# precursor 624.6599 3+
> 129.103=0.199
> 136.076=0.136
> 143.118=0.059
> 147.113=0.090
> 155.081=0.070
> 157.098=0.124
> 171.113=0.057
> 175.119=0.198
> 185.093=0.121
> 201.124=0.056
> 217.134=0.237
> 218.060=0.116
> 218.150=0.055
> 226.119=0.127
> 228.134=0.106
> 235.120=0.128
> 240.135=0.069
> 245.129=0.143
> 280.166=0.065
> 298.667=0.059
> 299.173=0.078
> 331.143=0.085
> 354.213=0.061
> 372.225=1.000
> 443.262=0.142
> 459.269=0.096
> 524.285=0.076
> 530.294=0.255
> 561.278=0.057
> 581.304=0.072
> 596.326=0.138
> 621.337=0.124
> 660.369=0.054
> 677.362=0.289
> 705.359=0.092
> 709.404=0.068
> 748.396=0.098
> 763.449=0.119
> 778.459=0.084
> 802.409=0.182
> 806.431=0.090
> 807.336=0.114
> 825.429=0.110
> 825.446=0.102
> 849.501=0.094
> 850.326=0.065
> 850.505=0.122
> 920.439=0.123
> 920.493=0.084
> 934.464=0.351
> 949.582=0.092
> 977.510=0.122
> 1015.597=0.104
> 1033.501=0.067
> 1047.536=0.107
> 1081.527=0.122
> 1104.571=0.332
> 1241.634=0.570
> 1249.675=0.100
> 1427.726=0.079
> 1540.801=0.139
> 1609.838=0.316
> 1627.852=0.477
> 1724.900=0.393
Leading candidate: FPSLSVHGIEGAFSAPGAK - 99%
Mods: none; Monoisotopic mass: 1870.9577 Da; Precursor error: +0.1 ppm; Matched intensity: 65%; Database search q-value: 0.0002; Residues the ladder does not order: S5-V6, E10-G11, P16-G17
Peak annotations: 129.103 (y(1)-H2O+); 143.118 (GI-CO internal); 147.113 (y(1)+); 155.081 (PG internal); 157.098 (PS-CO internal); 171.113 (GI internal); 185.093 (PS internal); 201.124 (y(2)-NH3+); 217.134 (a(2)+); 218.150 (y(2)+); 226.119 (APG internal); 245.129 (b(2)+); 354.213 (y(4)-H2O+); 372.225 (y(4)+); 443.262 (y(5)+); 530.294 (y(6)+); 621.337 (PSLSVH internal); 677.362 (y(7)+); 705.359 (y(15)-H2O++); 748.396 (y(8)+); 825.429 (b(8)+); 920.493 (b(9)-H2O+); 934.464 (y(10)+); 1104.571 (y(12)+); 1241.634 (y(13)+); 1427.726 (y(15)+); 1540.801 (y(16)+); 1609.838 (y(17)-H2O+); 1627.852 (y(17)+); 1724.900 (y(18)+)

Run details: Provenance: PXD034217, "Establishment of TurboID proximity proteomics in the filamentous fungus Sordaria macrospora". Sample species: Sordaria macrospora. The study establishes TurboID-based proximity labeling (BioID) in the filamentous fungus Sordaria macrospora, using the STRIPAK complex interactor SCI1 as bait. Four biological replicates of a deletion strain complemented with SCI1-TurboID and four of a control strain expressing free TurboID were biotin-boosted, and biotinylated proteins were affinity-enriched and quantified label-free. Mycelium ground in liquid nitrogen, lysed, SDS-denatured; biotinylated proteins enriched on Strep-Tactin Sepharose, short SDS-PAGE, in-gel trypsin digest, C18 StageTips; nanoLC C18 50 cm, Q Exactive HF, HCD, label-free quantification (MaxQuant). Recorded for this sample: material: mycelium; medium: Sordaria Westergaard's medium with 50 nM biotin and 40 mg/L arginine; time: 4 days growth; treatment: biotin boost 10 µM, 30 min; extract: biotin affinity purification (Strep-Tactin). The proteins had been digested by trypsin. Analysis was carried out on Q Exactive HF. Processing: isotope clusters collapsed and converted to charge 1; other peaks left as measured.